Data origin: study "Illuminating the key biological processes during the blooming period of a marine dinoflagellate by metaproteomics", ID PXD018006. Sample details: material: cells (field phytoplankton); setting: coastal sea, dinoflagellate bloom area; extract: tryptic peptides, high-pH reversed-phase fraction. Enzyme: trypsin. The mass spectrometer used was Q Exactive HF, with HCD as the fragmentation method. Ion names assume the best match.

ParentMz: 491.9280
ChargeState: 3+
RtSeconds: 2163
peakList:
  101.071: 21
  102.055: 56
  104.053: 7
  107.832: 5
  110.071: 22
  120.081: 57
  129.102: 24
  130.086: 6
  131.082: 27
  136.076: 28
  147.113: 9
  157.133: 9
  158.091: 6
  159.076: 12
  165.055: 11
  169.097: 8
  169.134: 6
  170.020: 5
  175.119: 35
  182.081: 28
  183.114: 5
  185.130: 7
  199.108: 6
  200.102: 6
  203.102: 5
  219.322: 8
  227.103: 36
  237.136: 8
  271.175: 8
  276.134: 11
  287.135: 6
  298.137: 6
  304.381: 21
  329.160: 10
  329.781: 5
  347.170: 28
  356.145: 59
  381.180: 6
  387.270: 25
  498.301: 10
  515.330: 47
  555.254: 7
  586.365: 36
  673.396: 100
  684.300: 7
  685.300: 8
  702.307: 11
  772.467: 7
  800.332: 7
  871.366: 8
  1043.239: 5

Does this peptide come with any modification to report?
Nope.

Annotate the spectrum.
175.12 = y_1, 387.27 = y_3, 515.33 = y_4, 586.37 = y_5, 673.40 = y_6, 772.47 = y_7, 276.13 = b_2, 347.17 = b_3, 702.31 = b_6, 158.09 = y_1-NH3, 271.18 = y_2-NH3, 498.30 = y_4-NH3, 329.16 = b_3-H2O, 555.25 = b_5-H2O, 684.30 = b_6-H2O, 101.07 = a_1, 131.08 = int. SA-CO, 159.08 = int. SA, 169.10 = int. AP, 199.11 = int. PE-CO, 200.10 = int. AQ, 227.10 = int. PE, 287.14 = int. SAQ, 298.14 = int. APE, 356.15 = int. PEE, 102.06 = imm(E), 120.08 = imm(F)

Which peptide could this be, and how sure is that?
* QFAPEEVSAQVLR (confident, 99%)

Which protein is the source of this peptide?
Heat shock protein 70 (PCOR1329_LOCUS59383, A0ABN9VNM5, Prorocentrum cordatum), residues 90 to 102.

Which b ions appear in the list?
b2, b3 and b6.

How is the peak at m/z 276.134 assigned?
Assignment for m/z 276.134: b_2, i.e. the first 2 residues (QF), charge 1+.